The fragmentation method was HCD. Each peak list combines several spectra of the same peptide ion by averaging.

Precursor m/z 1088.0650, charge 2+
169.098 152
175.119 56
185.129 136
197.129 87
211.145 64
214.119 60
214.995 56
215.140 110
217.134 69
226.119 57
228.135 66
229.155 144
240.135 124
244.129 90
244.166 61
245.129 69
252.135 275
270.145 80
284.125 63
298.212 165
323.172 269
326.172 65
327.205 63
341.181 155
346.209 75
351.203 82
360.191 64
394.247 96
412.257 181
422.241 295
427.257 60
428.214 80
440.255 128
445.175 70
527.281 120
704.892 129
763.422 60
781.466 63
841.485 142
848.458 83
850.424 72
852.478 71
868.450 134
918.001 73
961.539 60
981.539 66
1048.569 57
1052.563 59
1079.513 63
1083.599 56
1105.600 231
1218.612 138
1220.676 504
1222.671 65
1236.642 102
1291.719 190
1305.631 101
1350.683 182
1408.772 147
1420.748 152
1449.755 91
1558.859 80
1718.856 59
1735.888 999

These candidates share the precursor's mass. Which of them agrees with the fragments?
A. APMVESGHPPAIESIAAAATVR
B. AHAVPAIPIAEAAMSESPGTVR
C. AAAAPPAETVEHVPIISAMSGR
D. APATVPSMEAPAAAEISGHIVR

D.

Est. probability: 0.99
Peak identities:
b2 169.098
y1 175.119
internal VP 197.129
internal AAA 214.119
b3 240.135
internal PAT-18 252.135
internal PAT 270.145
b4-18 323.172
b4 341.181
a5 412.257
b5-18 422.241
b5 440.255
internal PSME 445.175
y7 781.466
y17^2+ 868.450
y18^2+ 918.001
y9 981.539
y10 1052.563
y11-18 1105.600
y12 1220.676
y13 1291.719
y14 1420.748
y17-17 1718.856
y17 1735.888